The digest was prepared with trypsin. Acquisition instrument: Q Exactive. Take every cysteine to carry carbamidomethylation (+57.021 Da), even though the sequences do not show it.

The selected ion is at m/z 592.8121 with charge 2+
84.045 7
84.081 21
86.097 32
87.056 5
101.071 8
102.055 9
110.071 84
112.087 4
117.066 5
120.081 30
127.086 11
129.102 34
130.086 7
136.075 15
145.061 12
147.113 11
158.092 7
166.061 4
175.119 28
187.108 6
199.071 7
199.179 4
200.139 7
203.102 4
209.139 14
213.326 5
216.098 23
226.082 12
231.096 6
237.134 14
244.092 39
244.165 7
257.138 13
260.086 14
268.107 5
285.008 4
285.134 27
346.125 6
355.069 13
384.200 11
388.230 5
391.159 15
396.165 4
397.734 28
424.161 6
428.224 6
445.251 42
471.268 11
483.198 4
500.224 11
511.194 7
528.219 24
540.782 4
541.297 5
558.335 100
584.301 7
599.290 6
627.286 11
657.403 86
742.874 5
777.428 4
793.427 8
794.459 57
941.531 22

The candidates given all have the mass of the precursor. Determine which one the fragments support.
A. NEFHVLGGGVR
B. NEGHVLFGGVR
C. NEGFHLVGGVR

Option: A; peptide: NEFHVLGGGVR. Ion matches (b and y): 13 for A, 5 for B and 5 for C.

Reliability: 99%
Assigned peaks: y1 = 175.12; y4 = 388.23; y5 = 445.25; y6 = 558.34; y7 = 657.40; y8 = 794.46; y8 2+ = 397.73; y9 = 941.53; y9 2+ = 471.27; b2 = 244.09; b3 = 391.16; b4 = 528.22; b5 = 627.29; y1-NH3 = 158.09; y5-NH3 = 428.22; y8-NH3 = 777.43; b2-H2O = 226.08; b4-NH3 = 511.19; a1 = 87.06; a2 = 216.10; a4 = 500.22; a5 = 599.29; precursor-NH3 2+ = 584.30; int(HV-CO) = 209.14; int(HV) = 237.13; int(FH-CO) = 257.14; int(FH) = 285.13; int(FHV) = 384.20; immonium E-H2O = 84.05; immonium L/I = 86.10; immonium E = 102.06; immonium H = 110.07; immonium R-NH3 = 112.09; immonium F = 120.08